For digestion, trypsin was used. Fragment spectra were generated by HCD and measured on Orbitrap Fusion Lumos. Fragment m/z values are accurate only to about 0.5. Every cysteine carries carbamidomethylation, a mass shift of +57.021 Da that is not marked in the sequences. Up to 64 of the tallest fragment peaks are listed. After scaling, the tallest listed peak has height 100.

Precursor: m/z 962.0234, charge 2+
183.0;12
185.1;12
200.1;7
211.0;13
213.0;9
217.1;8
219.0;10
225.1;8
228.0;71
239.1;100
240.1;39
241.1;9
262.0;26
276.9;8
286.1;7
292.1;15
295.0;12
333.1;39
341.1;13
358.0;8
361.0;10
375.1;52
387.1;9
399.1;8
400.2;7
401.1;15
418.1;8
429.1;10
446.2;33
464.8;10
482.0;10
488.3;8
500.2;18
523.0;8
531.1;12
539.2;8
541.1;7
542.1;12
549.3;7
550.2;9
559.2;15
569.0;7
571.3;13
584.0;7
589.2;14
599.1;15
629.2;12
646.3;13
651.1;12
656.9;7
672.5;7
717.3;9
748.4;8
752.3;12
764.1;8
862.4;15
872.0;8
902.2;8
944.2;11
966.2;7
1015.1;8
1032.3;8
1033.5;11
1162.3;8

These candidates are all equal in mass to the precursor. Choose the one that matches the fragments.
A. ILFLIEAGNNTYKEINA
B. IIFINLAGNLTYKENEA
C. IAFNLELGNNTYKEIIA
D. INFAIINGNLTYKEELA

D, that is, INFAIINGNLTYKEELA. Looking at matched b and y ions, we get 1 for A, 3 for B, 3 for C and 10 for D.

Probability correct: 99%
Assignments:
m/z 185.1: y2-H2O
m/z 200.1: a2
m/z 211.0: b2-NH3
m/z 228.0: b2
m/z 358.0: b3-NH3
m/z 375.1: b3
m/z 418.1: a4
m/z 429.1: b4-NH3
m/z 446.2: b4
m/z 559.2: b5
m/z 571.3: y5-H2O
m/z 589.2: y5
m/z 672.5: b6
m/z 752.3: y6